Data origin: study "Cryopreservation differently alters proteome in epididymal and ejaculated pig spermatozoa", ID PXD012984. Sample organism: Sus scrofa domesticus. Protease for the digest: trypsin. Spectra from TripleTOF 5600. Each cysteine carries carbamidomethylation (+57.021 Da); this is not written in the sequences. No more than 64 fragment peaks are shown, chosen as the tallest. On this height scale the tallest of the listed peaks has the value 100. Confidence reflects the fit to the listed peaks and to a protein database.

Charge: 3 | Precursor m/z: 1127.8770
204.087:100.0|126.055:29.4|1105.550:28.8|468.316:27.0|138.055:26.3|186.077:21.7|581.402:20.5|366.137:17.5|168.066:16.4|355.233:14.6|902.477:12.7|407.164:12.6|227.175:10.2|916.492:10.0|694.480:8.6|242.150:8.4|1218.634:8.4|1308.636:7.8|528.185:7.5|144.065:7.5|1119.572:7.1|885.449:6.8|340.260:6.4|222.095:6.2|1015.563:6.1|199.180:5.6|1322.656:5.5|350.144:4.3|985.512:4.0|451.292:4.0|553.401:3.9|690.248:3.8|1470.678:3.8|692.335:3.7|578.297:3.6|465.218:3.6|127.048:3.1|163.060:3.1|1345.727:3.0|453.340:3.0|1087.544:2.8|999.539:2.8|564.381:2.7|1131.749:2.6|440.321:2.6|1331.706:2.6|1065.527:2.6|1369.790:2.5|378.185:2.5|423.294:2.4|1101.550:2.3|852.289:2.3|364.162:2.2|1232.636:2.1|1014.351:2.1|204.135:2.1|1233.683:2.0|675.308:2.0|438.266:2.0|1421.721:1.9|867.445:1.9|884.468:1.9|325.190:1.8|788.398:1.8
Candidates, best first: not identified
Precursor neutral mass: 3380.609 Da